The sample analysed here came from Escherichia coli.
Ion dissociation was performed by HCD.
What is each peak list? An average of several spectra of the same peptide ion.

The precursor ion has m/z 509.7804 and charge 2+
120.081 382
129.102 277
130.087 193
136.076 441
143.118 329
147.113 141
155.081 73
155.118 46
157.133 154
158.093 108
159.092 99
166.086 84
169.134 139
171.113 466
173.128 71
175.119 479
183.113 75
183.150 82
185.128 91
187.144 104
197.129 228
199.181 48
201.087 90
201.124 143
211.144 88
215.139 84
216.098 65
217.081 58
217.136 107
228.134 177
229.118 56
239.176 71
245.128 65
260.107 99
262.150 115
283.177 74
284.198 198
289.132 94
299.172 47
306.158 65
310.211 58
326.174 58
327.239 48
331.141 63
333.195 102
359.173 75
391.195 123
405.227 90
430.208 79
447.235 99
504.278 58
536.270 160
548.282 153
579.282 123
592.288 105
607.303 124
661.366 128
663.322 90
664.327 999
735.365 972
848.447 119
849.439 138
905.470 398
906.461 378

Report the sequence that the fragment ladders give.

The precursor sits at m/z 509.7804 with charge 2+, so the neutral mass is 1017.546 Da.

y ladder as read from the C-terminus, with water plus a proton (19.018) as the base:
y1 175.119: +156.101 = R
y2 306.158: +131.039 = M
y3 405.227: +99.069 = V
y4 536.270: +131.043 = M
y5 607.303: +71.033 = A
y6 664.327: +57.024 = G
y7 735.365: +71.038 = A
y8 848.447: +113.082 = L/I
y9 905.470: +57.023 = G
Subtract the last y ion from the whole peptide (MH+): 113.08 = L/I

b series, N-terminal residue first, counted from a proton (1.007):
b2 171.113: +170.106 = a gap consistent with A + V, or G + L/I
b3 284.198: +113.085 = L/I

The assignment is LGLAGAMVMR, and calculation gives its mass as 1017.546 Da. Note that the steps do not separate L from I.

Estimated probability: 99%
Peak identities: a2 143.118 | int(LA-CO) 157.133 | y1-NH3 158.093 | b2 171.113 | y1 175.119 | int(LA) 185.128 | int(GAM) 260.107 | b3 284.198 | y2-NH3 289.132 | int(GLAG) 299.172 | y2 306.158 | int(AGAM) 331.141 | int(GAMV) 359.173 | y3 405.227 | y4 536.270 | y5 607.303 | y6 664.327 | y7 735.365 | y8 848.447 | y9 905.470 | y9 isotope 906.461